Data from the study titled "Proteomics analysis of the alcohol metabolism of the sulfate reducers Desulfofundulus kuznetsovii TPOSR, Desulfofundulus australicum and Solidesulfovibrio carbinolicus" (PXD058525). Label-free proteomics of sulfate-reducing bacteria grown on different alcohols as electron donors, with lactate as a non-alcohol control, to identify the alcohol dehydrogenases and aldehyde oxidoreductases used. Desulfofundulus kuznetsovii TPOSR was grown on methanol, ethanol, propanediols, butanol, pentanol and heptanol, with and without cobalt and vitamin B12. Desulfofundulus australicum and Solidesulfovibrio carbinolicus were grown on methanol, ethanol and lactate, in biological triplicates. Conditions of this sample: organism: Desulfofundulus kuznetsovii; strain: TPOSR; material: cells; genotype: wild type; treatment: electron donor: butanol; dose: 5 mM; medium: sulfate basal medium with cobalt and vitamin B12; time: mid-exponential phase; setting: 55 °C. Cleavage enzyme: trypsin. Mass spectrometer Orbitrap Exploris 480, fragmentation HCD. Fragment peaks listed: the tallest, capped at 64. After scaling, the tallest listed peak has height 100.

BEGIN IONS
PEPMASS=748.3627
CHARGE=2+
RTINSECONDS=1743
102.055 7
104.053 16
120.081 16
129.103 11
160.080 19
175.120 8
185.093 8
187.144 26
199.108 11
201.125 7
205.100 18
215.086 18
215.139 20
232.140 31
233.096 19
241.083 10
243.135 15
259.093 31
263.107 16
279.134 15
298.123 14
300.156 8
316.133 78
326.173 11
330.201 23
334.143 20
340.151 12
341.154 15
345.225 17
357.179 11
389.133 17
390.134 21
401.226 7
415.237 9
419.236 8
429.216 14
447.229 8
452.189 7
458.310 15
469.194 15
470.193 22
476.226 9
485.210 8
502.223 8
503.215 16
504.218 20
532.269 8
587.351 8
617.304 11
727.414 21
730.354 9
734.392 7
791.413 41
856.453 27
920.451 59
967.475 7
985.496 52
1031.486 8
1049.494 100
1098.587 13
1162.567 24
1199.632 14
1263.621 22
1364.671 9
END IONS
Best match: MTTIEEGM(ox)ELLGR
Reliability: 0.99
Mass error: +3.4 ppm | Explained intensity: 66% | Observed mass: 1494.711 Da | Specificity: one end was not made by the enzyme
Matched peaks: 102.055 -> immonium E; 104.053 -> immonium M; 175.120 -> y1; 187.144 -> TI-CO internal; 205.100 -> a2; 215.086 -> b2-H2O; 215.139 -> TI internal; 232.140 -> y2; 233.096 -> b2; 241.083 -> EE-H2O internal; 243.135 -> IE internal; 259.093 -> EE internal; 316.133 -> b3-H2O; 334.143 -> b3; 345.225 -> y3; 419.236 -> a4; 429.216 -> b4-H2O; 447.229 -> b4; 458.310 -> y4; 587.351 -> y5; 727.414 -> y7-CH4SO; 734.392 -> y6; 791.413 -> y7; 856.453 -> y8-CH4SO; 920.451 -> y8; 985.496 -> y9-CH4SO; 1031.486 -> y9-H2O; 1049.494 -> y9; 1162.567 -> y10; 1199.632 -> y11-CH4SO; 1263.621 -> y11; 1364.671 -> y12